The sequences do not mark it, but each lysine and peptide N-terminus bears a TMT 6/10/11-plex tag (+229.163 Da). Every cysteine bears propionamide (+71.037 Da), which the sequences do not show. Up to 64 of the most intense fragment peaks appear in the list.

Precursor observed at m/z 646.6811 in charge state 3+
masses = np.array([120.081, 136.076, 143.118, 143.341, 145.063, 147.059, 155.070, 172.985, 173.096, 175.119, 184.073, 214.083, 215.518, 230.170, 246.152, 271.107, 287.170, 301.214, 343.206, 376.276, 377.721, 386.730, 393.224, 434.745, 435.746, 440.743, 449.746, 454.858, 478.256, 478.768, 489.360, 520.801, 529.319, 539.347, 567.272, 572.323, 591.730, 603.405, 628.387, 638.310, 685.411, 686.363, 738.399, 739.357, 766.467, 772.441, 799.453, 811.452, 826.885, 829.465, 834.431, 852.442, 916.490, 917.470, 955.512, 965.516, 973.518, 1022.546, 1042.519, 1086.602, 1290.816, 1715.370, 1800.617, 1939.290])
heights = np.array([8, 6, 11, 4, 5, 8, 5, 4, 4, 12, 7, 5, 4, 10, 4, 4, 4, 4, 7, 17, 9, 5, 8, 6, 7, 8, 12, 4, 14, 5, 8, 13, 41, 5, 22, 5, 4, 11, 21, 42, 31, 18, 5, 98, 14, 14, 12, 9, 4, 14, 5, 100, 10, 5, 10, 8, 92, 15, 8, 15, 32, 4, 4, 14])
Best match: ALDVGSGSGILTACFAR (99%)
Modifications: only the fixed ones
Molecular formula: C81[13C]4H141N22[15N]O26S
Monoisotopic mass: 1937.0243 Da
Error: -1.5 ppm
Explained intensity: 63%
Backbone bonds with an ion: 13 of 16
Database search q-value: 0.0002
Protein match: Protein-L-isoaspartate(D-aspartate) O-methyltransferase (Pcmt1, P23506)
Residues: 82-98
Order not shown by the fragments: A1-D3, F15-A16
Peak labels: y7 = 852.442 | y6 = 739.357 | b9 = 973.518 | y5 = 638.310 | b3 = 529.319 | b5 = 685.411 | y4 = 567.272 | b4 = 628.387 | y9 = 1022.546 | b10 = 1086.602 | b7 = 829.465 | b6 = 772.441 | y1 = 175.119 | b8 = 916.490 | b9-H2O = 955.512 | tag ion = 230.170 | b7-H2O = 811.452 | y3 = 393.224 | imm(F) = 120.081 | y7-H2O = 834.431 | internal GS = 145.063

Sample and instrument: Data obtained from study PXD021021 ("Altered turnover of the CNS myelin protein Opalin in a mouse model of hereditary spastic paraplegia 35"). Organism: Mus musculus. Sample conditions: material: brain myelin; mixed conditions: wild type and FA2H knockout at 6, 13 and 17 months. The protease here was trypsin. Instrument: LTQ Orbitrap Velos. The peak lists were processed by MaxQuant, which moves fragments of known charge to their 1+ m/z.